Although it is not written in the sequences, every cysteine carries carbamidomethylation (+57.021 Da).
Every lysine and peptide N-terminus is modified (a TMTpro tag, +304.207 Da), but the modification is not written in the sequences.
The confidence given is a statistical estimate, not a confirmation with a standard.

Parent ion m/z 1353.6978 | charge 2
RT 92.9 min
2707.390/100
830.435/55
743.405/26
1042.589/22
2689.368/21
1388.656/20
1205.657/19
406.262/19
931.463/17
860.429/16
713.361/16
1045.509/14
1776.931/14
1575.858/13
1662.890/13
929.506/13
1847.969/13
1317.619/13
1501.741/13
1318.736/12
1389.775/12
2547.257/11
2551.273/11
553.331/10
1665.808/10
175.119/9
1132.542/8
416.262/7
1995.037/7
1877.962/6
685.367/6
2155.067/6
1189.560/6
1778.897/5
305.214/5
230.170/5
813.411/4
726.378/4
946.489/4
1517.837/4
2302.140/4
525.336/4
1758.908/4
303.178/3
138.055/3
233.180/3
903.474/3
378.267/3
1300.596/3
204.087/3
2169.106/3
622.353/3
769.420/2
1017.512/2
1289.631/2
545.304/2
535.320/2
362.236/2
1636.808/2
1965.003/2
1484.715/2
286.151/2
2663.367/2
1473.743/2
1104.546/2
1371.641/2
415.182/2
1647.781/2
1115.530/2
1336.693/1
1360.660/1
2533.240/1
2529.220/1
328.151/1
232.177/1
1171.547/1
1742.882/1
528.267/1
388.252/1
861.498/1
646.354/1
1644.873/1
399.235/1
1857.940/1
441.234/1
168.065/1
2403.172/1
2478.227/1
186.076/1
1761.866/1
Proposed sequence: TFCFANSGQALYLVSPTEIQR (99%)
Modified residues: only the fixed ones
Molecular formula: C115[13C]7H189N29[15N]2O36S
Precursor error: +0.1 ppm
Intensity explained: 58%
Cleavages seen: 20 of 20
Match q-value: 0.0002
Source protein: Syntaxin-binding protein 5 (Stxbp5, Q9WU70)
Position in protein: 996-1016
Taxon: Rattus norvegicus
Residues whose order the peaks leave open: none
Interpreted peaks: 175.119 y1; 303.178 y2; 416.262 y3; 545.304 y4; 646.354 y5; 743.405 y6; 830.435 y7; 929.506 y8; 1042.589 y9; 1205.657 y10; 1318.736 y11; 1389.775 y12; 1517.837 y13; 406.262 b1; 553.331 b2; 713.361 b3; 860.429 b4; 931.463 b5; 1045.509 b6; 1132.542 b7; 1189.560 b8; 1317.619 b9; 1388.656 b10; 1501.741 b11; 286.151 y2-NH3; 399.235 y3-NH3; 726.378 y6-NH3; 813.411 y7-NH3; 1644.873 y15-NH3; 1758.908 y16-NH3; 535.320 b2-H2O; 1171.547 b8-H2O; 1300.596 b9-NH3; 1371.641 b10-NH3; 1484.715 b11-NH3; 1647.781 b12-NH3; 378.267 a1; 525.336 a2; 685.367 a3; 903.474 a5; 1017.512 a6; 1104.546 a7; 1289.631 a9; 1360.660 a10; 1473.743 a11; 328.151 internal PTE; 415.182 internal SPTE; 441.234 internal PTEI; 305.214 whole tag

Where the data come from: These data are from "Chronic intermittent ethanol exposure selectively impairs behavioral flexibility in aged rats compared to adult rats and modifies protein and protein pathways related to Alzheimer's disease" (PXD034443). Source species: Rattus norvegicus. Conditions of this sample: material: hippocampus; time: young adult (8 weeks old at start); tmt mix: ethanol gavage and water gavage rats; fraction: 12. Digestion protease: trypsin. Mass spectrometer used: Q Exactive HF.